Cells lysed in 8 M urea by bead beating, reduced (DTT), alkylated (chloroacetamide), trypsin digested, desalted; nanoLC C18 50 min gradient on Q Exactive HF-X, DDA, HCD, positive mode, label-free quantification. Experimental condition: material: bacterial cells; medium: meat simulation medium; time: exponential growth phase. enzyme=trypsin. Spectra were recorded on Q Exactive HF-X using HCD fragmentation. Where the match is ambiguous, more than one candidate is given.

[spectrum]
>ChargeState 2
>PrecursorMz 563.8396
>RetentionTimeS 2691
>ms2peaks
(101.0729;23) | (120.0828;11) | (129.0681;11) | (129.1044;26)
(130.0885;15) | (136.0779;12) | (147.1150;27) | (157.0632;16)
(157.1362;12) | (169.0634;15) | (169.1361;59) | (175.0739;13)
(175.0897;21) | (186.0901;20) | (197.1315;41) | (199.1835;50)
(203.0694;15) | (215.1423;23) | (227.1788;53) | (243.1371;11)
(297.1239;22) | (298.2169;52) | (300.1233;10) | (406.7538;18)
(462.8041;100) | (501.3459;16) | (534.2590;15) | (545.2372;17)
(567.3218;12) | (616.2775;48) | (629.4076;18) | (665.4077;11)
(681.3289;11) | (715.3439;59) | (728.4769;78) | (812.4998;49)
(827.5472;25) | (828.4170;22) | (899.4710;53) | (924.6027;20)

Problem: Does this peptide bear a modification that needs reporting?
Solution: No, nothing to report.

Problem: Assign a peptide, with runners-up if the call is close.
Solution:
* SDPVVQQIIK | 90%

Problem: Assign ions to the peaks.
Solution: 101.0729 [imm(Q)] | 129.1044 [y1-H2O] | 130.0885 [y1-NH3] | 147.1150 [y1] | 175.0739 [a2] | 203.0694 [b2] | 300.1233 [b3] | 462.8041 [y8^2] | 501.3459 [y4] | 629.4076 [y5] | 665.4077 [int PVVQQI] | 728.4769 [y6] | 827.5472 [y7] | 924.6027 [y8]

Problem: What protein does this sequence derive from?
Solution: DJ-1 family protein (BTBSAS_160024, A0A1D2LN42, Brochothrix thermosphacta), residues 81 to 90.

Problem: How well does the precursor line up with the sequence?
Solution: The m/z should be 563.8270 in theory, so the error is +22.4 ppm.

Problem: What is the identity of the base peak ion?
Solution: The peak at m/z 462.8041 comes from y8^2, that is, the last 8 residues (PVVQQIIK), charge 2+.